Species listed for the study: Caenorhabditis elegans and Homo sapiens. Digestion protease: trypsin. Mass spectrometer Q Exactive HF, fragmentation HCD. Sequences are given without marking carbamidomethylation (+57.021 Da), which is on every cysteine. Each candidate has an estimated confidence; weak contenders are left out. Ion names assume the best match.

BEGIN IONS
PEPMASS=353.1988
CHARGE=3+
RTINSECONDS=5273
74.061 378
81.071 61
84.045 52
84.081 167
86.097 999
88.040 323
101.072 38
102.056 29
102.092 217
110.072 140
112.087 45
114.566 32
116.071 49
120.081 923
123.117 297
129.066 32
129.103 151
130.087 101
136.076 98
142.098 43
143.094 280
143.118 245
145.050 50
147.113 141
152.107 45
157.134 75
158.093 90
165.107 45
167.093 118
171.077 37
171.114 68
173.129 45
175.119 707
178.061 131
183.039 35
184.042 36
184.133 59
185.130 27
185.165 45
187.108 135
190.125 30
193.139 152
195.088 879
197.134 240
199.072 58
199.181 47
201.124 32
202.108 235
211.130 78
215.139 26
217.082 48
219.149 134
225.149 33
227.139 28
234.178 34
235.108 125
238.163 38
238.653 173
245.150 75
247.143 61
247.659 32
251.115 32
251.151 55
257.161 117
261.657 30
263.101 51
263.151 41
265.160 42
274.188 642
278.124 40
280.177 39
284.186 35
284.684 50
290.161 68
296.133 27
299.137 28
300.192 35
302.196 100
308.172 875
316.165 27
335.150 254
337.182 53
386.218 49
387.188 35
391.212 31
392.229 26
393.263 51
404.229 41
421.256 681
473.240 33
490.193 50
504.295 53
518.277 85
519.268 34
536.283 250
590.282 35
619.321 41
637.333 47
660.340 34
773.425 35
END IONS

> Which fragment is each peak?
- 175.12: y1 +R
- 274.19: y2 +V
- 536.28: y4 +DF
- 195.09: b2 +GH
- 308.17: b3 +L
- 421.26: b4 +L
- 211.13: b4 2+
- 261.66: b5 2+ +T
- 637.33: b6 +D
- 158.09: y1-NH3
- 257.16: y2-NH3
- 404.23: y3-NH3
- 518.28: y4-H2O
- 290.16: b3-H2O
- 504.30: b5-H2O
- 619.32: b6-H2O
- 167.09: a2
- 280.18: a3
- 393.26: a4
- 199.07: internal-TD-H2O
- 215.14: internal-LT
- 217.08: internal-TD
- 219.15: internal-FV-CO
- 235.11: internal-DF-CO
- 247.14: internal-FV
- 251.15: internal-HL
- 263.10: internal-DF
- 74.06: Imm-T
- 86.10: Imm-L/I
- 88.04: Imm-D
- 110.07: Imm-H
- 112.09: Imm-R-NH3
- 120.08: Imm-F

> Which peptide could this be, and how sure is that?
GHLLTDFVR - 0.99

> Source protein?
Probable calcium-binding mitochondrial carrier K02F3.2 (K02F3.2, Q21153, Caenorhabditis elegans), residues 232 to 240.

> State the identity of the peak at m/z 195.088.
Assignment for m/z 195.088: b2, i.e. the first 2 residues (GH), charge 1+.

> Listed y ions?
y1, y2 and y4.

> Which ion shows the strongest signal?
The signal at m/z 86.097 corresponds to Imm-L/I, namely the immonium ion of leucine or isoleucine.